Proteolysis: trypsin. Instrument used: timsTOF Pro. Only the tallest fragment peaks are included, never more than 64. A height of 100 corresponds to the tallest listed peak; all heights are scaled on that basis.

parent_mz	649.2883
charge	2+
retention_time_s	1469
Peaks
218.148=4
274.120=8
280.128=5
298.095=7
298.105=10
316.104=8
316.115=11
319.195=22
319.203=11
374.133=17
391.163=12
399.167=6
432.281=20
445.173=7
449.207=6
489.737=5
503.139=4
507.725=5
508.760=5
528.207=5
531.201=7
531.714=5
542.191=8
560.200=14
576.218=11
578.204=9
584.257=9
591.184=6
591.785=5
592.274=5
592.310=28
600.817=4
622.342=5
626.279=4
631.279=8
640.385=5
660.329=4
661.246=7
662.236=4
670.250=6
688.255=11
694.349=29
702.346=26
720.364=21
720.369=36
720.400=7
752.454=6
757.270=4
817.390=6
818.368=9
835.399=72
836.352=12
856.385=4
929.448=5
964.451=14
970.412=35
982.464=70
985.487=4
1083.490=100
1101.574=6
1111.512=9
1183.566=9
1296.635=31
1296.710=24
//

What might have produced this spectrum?
EGEFDQC(cam)LTAK (confidence 99%)

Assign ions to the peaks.
218.148 (y2) | 319.195 (y3) | 432.281 (y4) | 592.310 (y5) | 720.369 (y6) | 835.399 (y7) | 982.464 (y8) | 1111.512 (y9) | 316.115 (b3) | 578.204 (b5) | 817.390 (y7-H2O) | 818.368 (y7-NH3) | 964.451 (y8-H2O) | 298.105 (b3-H2O) | 445.173 (b4-H2O) | 560.200 (b5-H2O) | 688.255 (b6-H2O) | 391.163 (int FDQ)

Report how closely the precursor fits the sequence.
Calc. m/z 649.2901, error -2.7 ppm.